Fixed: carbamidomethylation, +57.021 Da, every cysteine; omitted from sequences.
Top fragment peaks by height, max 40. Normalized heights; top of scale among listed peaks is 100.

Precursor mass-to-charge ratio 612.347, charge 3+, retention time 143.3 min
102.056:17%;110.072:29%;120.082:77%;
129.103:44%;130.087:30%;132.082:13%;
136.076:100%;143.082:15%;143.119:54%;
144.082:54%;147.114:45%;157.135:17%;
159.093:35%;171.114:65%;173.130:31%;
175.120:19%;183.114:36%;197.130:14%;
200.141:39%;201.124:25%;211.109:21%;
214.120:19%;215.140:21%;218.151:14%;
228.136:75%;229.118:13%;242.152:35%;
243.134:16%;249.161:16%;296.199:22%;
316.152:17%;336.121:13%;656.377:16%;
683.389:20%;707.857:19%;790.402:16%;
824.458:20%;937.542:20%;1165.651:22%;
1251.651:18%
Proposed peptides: {"LNIESIDLLDKFSSLK": "probable, 90%"}
Mods: none; Molecular formula: C83H139N19O27; Measured neutral mass: 1834.019 Da; Residues whose order the peaks leave open: L1-N2, I3-E4, S5-I6, D7-L8, D10-L15
Fragment matches:
102.056:17% E immonium;110.072:29% unknown;120.082:77% F immonium;
129.103:44% y_1-H2O;130.087:30% y_1-NH3;132.082:13% unknown;
136.076:100% unknown;143.082:15% unknown;143.119:54% unknown;
144.082:54% unknown;147.114:45% y_1;157.135:17% unknown;
159.093:35% unknown;171.114:65% unknown;173.130:31% unknown;
175.120:19% unknown;183.114:36% unknown;197.130:14% unknown;
200.141:39% a_2;201.124:25% unknown;211.109:21% b_2-NH3;
214.120:19% unknown;215.140:21% unknown;218.151:14% unknown;
228.136:75% b_2;229.118:13% unknown;242.152:35% unknown;
243.134:16% unknown;249.161:16% unknown;296.199:22% unknown;
316.152:17% int. SID;336.121:13% unknown;656.377:16% unknown;
683.389:20% y_12^2;707.857:19% unknown;790.402:16% unknown;
824.458:20% y_7;937.542:20% y_8;1165.651:22% y_10;
1251.651:18% unknown

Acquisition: Sample origin: Candida albicans. Sample conditions: material: isolated mitochondria; extract: FASP trypsin digest. The proteins had been digested by trypsin. Acquisition: HCD on LTQ Orbitrap Elite.